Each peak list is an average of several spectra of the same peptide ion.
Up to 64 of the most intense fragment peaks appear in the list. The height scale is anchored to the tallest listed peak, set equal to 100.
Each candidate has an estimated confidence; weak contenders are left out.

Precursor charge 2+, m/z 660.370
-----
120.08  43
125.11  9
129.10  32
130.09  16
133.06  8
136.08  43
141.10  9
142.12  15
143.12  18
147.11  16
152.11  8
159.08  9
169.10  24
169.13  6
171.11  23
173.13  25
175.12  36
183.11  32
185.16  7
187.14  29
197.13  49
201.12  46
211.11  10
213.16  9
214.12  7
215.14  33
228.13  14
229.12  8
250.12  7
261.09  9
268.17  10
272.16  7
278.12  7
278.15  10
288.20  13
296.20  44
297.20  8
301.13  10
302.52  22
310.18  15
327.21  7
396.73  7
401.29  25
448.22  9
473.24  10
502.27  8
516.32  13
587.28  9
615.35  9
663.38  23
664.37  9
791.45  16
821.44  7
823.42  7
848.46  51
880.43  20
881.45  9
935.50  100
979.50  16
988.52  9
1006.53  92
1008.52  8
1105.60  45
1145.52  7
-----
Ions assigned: 120.08 -> imm(F), 143.12 -> internal VA-CO, 159.08 -> internal AS, 171.11 -> internal VA, 173.13 -> internal TV-CO, 175.12 -> y1+, 183.11 -> internal TV-H2O, 187.14 -> a2+, 197.13 -> b2-H2O+, 201.12 -> internal TV, 215.14 -> b2+, 229.12 -> internal DI, 272.16 -> internal TVA, 288.20 -> y2+, 296.20 -> b3-H2O+, 297.20 -> b3-H2O+ 13C, 401.29 -> y3+, 516.32 -> y4+, 663.38 -> y5+, 664.37 -> y5+ 13C, 791.45 -> y6+, 848.46 -> y7+, 935.50 -> y8+, 988.52 -> y9-H2O+, 1006.53 -> y9+, 1105.60 -> y10+
Putative peptide: LTVASGQFDIIR 0.99
Formula: C59H98N16O18; Calculated mass: 1318.7245 Da; Matched intensity: 64%; Bond coverage: 10 of 11; Taxon: Escherichia coli

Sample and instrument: Derived from Escherichia coli. Frag. method: HCD.